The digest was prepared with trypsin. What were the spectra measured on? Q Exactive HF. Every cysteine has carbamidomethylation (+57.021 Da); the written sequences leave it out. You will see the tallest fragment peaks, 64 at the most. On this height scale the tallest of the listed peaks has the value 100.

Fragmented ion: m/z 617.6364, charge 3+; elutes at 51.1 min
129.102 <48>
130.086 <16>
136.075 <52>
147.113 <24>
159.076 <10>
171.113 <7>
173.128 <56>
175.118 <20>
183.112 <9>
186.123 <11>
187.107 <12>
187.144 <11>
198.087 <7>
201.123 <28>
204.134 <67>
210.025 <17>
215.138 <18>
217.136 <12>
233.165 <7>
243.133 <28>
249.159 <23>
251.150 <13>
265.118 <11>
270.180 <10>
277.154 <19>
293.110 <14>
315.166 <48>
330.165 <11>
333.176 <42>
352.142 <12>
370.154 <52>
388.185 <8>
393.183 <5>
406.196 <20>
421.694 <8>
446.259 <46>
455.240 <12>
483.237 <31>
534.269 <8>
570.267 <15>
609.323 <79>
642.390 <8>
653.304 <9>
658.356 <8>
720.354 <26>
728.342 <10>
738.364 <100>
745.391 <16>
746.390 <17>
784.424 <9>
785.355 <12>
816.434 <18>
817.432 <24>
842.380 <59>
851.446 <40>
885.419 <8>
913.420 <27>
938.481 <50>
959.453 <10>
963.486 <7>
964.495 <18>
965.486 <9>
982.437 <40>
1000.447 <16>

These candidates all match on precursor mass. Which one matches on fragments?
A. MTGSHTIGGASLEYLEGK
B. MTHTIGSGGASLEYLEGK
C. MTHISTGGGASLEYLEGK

C (MTHISTGGGASLEYLEGK).

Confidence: confident, 99%
Fragment annotation: y1-H2O (129.102), y1-NH3 (130.086), imm. Y (136.075), y1 (147.113), internal TG (159.076), internal IS-CO (173.128), internal IS-H2O (183.112), y2-H2O (186.123), y2-NH3 (187.107), internal IS (201.123), y2 (204.134), internal LE-CO (215.138), internal LE (243.133), internal YL-CO (249.159), internal HI (251.150), internal EY-CO (265.118), internal YL (277.154), internal EY (293.110), y3-H2O (315.166), internal SLE (330.165), y3 (333.176), b3-H2O (352.142), b3 (370.154), internal LEY-H2O (388.185), b8(2+) (393.183), internal LEY (406.196), b9(2+) (421.694), y4 (446.259), a4 (455.240), b4 (483.237), b5 (570.267), y5 (609.323), b6-H2O (653.304), y6-H2O (720.354), b7 (728.342), y6 (738.364), b8 (785.355), b9 (842.380), y7 (851.446), a10 (885.419), b10 (913.420), y8 (938.481), b11-H2O (982.437), b11 (1000.447)